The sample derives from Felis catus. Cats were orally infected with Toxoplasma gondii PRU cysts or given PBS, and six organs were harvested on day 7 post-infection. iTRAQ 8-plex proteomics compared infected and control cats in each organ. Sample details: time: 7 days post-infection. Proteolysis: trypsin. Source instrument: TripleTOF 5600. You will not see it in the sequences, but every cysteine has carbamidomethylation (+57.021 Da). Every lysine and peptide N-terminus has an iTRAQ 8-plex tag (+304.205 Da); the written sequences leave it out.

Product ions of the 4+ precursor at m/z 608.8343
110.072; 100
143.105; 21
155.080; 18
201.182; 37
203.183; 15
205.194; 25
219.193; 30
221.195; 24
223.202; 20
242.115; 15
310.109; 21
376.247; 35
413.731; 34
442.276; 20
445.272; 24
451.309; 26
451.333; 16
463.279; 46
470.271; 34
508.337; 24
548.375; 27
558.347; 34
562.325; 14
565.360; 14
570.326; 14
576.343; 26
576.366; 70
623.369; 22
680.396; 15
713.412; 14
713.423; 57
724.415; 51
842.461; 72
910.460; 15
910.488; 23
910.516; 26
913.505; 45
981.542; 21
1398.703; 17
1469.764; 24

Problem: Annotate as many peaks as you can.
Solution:
110.072,Imm-H
242.115,internal SPG
413.731,b4++
442.276,b1
451.309,y1
470.271,b5++
562.325,b7++
565.360,y2
570.326,b2
680.396,y3
981.542,y6

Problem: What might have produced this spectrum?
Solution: HQQQLLASPGSSTLDNK
Confidence in the match: almost certain, 99%

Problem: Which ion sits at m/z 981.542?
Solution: For m/z 981.542, the assignment is y6: the last 6 residues (STLDNK), charge 1+.

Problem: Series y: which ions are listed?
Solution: y1, y2, y3 and y6.